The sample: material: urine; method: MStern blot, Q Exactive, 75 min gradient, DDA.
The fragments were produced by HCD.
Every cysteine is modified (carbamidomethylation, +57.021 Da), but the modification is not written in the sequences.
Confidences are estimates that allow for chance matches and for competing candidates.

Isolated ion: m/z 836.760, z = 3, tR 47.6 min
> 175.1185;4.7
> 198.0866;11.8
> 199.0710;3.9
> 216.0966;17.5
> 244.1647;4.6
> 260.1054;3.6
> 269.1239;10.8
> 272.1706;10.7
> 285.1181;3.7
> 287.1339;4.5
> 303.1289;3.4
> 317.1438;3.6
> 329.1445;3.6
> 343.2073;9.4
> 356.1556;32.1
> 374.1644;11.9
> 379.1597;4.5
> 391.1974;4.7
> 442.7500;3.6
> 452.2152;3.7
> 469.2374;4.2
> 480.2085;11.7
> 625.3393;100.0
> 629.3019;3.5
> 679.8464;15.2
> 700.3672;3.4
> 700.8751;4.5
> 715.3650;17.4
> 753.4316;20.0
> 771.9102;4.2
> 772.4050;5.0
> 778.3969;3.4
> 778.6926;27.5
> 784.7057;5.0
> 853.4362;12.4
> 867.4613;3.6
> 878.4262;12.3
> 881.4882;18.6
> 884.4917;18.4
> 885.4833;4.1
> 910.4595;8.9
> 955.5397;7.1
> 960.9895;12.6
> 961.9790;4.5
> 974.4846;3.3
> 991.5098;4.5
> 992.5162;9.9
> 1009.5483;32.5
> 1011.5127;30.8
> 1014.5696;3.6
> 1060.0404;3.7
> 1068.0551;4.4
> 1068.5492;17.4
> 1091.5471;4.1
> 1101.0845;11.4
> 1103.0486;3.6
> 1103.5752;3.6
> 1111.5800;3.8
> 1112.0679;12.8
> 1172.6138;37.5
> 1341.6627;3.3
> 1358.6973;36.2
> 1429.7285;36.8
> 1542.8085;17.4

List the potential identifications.
RASQSVSSYLAWYQQKPGQAPR
Match probability: 99%

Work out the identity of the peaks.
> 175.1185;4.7 y1
> 198.0866;11.8 internal SQ-H2O
> 199.0710;3.9 unassigned
> 216.0966;17.5 internal SQ
> 244.1647;4.6 unassigned
> 260.1054;3.6 unassigned
> 269.1239;10.8 internal ASQ-H2O
> 272.1706;10.7 y2
> 285.1181;3.7 internal SQS-H2O
> 287.1339;4.5 internal ASQ
> 303.1289;3.4 internal SQS
> 317.1438;3.6 unassigned
> 329.1445;3.6 unassigned
> 343.2073;9.4 y3
> 356.1556;32.1 unassigned
> 374.1644;11.9 internal ASQS
> 379.1597;4.5 unassigned
> 391.1974;4.7 unassigned
> 442.7500;3.6 unassigned
> 452.2152;3.7 unassigned
> 469.2374;4.2 unassigned
> 480.2085;11.7 unassigned
> 625.3393;100.0 y6
> 629.3019;3.5 unassigned
> 679.8464;15.2 y11(2+)
> 700.3672;3.4 unassigned
> 700.8751;4.5 unassigned
> 715.3650;17.4 y12(2+)
> 753.4316;20.0 y7
> 771.9102;4.2 y13(2+)
> 772.4050;5.0 y13(2+) iso1
> 778.3969;3.4 unassigned
> 778.6926;27.5 unassigned
> 784.7057;5.0 unassigned
> 853.4362;12.4 y14(2+)
> 867.4613;3.6 unassigned
> 878.4262;12.3 b15(2+)
> 881.4882;18.6 y8
> 884.4917;18.4 unassigned
> 885.4833;4.1 unassigned
> 910.4595;8.9 unassigned
> 955.5397;7.1 unassigned
> 960.9895;12.6 unassigned
> 961.9790;4.5 unassigned
> 974.4846;3.3 unassigned
> 991.5098;4.5 unassigned
> 992.5162;9.9 y9-NH3
> 1009.5483;32.5 y9
> 1011.5127;30.8 unassigned
> 1014.5696;3.6 unassigned
> 1060.0404;3.7 unassigned
> 1068.0551;4.4 unassigned
> 1068.5492;17.4 unassigned
> 1091.5471;4.1 unassigned
> 1101.0845;11.4 unassigned
> 1103.0486;3.6 unassigned
> 1103.5752;3.6 unassigned
> 1111.5800;3.8 unassigned
> 1112.0679;12.8 unassigned
> 1172.6138;37.5 y10
> 1341.6627;3.3 y11-NH3
> 1358.6973;36.2 y11
> 1429.7285;36.8 y12
> 1542.8085;17.4 y13

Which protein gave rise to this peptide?
Immunoglobulin kappa variable 3D-11 (IGKV3D-11, A0A0A0MRZ8), residues 44 to 65; it is shared, with other genes numbering 1.

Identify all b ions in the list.
b15.

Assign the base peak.
m/z 625.3393 is y6: the last 6 residues (PGQAPR), charge 1+.